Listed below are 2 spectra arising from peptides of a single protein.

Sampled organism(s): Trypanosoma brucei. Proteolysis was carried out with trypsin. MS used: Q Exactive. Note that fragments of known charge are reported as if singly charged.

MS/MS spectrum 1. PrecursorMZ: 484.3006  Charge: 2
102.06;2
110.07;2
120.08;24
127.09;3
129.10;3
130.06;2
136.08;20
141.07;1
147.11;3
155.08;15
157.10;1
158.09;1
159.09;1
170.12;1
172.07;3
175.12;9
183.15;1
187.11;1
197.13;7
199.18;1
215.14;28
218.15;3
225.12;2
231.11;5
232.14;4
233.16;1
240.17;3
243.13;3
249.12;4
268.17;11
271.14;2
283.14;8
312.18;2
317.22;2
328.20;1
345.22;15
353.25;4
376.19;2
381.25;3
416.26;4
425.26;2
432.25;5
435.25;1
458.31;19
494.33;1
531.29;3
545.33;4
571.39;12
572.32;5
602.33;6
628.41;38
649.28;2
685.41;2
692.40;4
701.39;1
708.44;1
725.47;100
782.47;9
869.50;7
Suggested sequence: ELPGLILGR
Conf.: firm
Close rivals: none
Peak annotations: a1 = 102.06; PG-CO internal = 127.09; PG internal = 155.08; y1-NH3 = 158.09; y1 = 175.12; a2 = 215.14; b2-H2O = 225.12; y2 = 232.14; b2 = 243.13; LPG internal = 268.17; y3-NH3 = 328.20; y3 = 345.22; LPGL internal = 381.25; y4 = 458.31; PGLIL internal = 494.33; y5 = 571.39; y6 = 628.41; y7-NH3 = 708.44; y7 = 725.47

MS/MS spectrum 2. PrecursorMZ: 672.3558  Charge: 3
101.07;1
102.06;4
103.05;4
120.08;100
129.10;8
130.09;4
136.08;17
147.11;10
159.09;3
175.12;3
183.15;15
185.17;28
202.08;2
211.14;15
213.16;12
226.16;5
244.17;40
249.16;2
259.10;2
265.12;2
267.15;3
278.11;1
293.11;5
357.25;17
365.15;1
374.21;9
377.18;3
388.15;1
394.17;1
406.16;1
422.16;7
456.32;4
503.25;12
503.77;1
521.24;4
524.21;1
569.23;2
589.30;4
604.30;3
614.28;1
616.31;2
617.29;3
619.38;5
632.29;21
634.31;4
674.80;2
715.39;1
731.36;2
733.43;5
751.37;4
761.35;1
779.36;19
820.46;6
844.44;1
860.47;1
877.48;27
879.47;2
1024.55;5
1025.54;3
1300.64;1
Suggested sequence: VLPLYEEFFGSNYVLPK
Conf.: firm
Close rivals: none
Peak annotations: E immonium = 102.06; F immonium = 120.08; y1-H2O = 129.10; y1-NH3 = 130.09; Y immonium = 136.08; y1 = 147.11; LP-CO internal = 183.15; a2 = 185.17; SN internal = 202.08; LP internal = 211.14; b2 = 213.16; y2-H2O = 226.16; y2 = 244.17; YE-CO internal = 265.12; NY internal = 278.11; YE internal = 293.11; y3 = 357.25; SNY internal = 365.15; PLY internal = 374.21; NYV internal = 377.18; EEF-H2O internal = 388.15; EEF internal = 406.16; YEE internal = 422.16; y4 = 456.32; PLYE internal = 503.25; y9-H2O 2+ = 503.77; y5 = 619.38; PLYEE internal = 632.29; y6 = 733.43; PLYEEF internal = 779.36; y7 = 820.46; b7 = 844.44; y8 = 877.48; y9 = 1024.55; y11 = 1300.64

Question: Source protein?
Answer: Aminopeptidase (Tb11.02.1070, Q386F5).

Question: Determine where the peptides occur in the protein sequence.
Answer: VLPLYEEFFGSNYVLPK (252-268), ELPGLILGR (797-805).

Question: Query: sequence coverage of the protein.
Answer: 26 out of 871 residues (3%).